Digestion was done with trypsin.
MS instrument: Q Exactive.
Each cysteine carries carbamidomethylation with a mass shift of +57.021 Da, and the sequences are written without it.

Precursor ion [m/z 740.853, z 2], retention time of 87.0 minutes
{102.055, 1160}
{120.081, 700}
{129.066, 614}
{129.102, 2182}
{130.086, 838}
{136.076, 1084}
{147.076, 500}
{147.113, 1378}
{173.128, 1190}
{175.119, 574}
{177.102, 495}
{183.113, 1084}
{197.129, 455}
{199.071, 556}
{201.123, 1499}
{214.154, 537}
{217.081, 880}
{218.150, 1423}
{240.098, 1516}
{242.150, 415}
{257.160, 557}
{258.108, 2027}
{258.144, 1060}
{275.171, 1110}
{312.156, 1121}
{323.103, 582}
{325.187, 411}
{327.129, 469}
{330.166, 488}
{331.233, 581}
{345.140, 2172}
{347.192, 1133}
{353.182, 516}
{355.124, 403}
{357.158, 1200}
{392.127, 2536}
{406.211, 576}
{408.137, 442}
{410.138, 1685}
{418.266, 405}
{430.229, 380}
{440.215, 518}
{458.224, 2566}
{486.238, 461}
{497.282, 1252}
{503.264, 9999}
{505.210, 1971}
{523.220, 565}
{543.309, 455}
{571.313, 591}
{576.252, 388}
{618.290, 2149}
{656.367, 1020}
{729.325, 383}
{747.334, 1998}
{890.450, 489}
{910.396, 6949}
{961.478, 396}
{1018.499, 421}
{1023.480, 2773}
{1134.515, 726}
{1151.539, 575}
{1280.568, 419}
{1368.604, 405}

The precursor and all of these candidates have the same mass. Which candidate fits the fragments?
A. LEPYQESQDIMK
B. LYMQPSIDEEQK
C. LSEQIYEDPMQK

Final answer: C, LSEQIYEDPMQK. Matched b and y ions by option: 1 for A, 2 for B and 13 for C.

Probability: 99%
What each peak is: Imm-E (102.055), y1-H2O (129.102), y1-NH3 (130.086), Imm-Y (136.076), y1 (147.113), a2 (173.128), b2-H2O (183.113), internal SE-H2O (199.071), b2 (201.123), internal QI-CO (214.154), internal SE (217.081), internal EQ-H2O (240.098), internal QI (242.150), y2-H2O (257.160), internal EQ (258.108), y2-NH3 (258.144), y2 (275.171), b3-H2O (312.156), internal SEQ-H2O (327.129), b3 (330.166), internal SEQ (345.140), internal PMQ (357.158), y3 (406.211), internal YED (408.137), a4 (430.229), b4-H2O (440.215), b4 (458.224), y4-NH3 (486.238), y4 (503.264), a5 (543.309), b5 (571.313), y5 (618.290), y6-H2O (729.325), y6 (747.334), y7 (910.396), y8 (1023.480), y9-NH3 (1134.515), y9 (1151.539)